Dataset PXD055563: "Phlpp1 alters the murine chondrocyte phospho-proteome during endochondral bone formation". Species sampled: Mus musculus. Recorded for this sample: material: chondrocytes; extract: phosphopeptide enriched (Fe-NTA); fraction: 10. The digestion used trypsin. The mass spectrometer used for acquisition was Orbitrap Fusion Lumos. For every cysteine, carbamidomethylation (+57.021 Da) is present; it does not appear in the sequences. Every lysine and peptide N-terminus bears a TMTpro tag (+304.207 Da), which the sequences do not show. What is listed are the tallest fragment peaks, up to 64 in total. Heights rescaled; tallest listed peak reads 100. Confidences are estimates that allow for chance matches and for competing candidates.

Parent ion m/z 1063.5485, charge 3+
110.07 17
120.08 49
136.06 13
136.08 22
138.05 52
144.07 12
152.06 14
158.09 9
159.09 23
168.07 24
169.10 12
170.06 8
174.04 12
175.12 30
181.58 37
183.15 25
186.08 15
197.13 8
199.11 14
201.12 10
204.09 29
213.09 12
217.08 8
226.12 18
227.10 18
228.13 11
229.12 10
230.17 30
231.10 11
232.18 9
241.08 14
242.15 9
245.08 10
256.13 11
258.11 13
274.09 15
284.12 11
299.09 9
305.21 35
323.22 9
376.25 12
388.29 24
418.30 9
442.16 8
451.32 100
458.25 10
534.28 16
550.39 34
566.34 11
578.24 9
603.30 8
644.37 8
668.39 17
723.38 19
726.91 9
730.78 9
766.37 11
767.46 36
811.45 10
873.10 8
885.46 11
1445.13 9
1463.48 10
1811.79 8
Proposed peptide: YSLVM(+15.99)EADSGTFLPTGLQFTGSDK (low)
Precursor neutral mass: 3187.624 Da
Matched peaks:
m/z 120.08: F immonium
m/z 136.08: Y immonium
m/z 256.13: int. PTG
m/z 305.21: tag ion
m/z 451.32: y1
m/z 566.34: y2
m/z 668.39: b3
m/z 767.46: b4
m/z 811.45: y5